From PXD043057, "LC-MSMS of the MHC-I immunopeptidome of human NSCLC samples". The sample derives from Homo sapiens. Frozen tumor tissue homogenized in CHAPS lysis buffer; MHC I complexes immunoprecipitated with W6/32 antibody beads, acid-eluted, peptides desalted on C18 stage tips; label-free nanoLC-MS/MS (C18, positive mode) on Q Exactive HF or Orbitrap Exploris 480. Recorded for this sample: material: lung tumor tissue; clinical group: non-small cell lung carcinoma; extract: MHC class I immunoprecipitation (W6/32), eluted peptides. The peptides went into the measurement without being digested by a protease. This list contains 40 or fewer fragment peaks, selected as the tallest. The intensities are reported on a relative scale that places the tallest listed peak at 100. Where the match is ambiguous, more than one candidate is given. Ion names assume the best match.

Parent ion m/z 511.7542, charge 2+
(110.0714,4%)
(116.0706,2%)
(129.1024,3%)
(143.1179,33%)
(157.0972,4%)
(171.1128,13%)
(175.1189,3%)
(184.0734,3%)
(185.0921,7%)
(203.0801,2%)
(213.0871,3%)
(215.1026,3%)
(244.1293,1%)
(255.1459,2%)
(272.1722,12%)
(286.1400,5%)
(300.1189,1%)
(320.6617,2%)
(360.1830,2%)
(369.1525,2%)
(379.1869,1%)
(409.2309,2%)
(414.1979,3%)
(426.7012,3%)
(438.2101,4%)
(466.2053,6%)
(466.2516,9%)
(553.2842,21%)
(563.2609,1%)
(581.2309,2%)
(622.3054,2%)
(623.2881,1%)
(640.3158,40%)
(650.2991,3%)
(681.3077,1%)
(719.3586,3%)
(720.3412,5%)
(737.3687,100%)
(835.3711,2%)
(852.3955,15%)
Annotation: imm H (110.0714), a2+ (143.1179), internal-PS-CO (157.0972), b2+ (171.1128), y1+ (175.1189), internal-PS (185.0921), internal-DP (213.0871), internal-VD (215.1026), y2-NH3+ (255.1459), y2+ (272.1722), b3+ (286.1400), internal-DPS (300.1189), y6++ (320.6617), y7-H2O++ (360.1830), internal-SSGH (369.1525), y3+ (409.2309), y8++ (426.7012), internal-PSSGH (466.2053), y4+ (466.2516), y5+ (553.2842), internal-PSSGHP (563.2609), y6-H2O+ (622.3054), y6-NH3+ (623.2881), y6+ (640.3158), y7-H2O+ (719.3586), y7-NH3+ (720.3412), y7+ (737.3687), y8-NH3+ (835.3711), y8+ (852.3955)
Leading candidate: AVDPSSGHPR
Confidence in the match: 0.99
Modified residues: none
Formula: C42H67N15O15
Calculated monoisotopic mass: 1021.4941 Da
Precursor error: -0.3 ppm
Explained intensity: 92%
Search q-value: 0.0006
Source protein: Cilia- and flagella-associated protein 97 (CFAP97, Q9P2B7)
Organism: Homo sapiens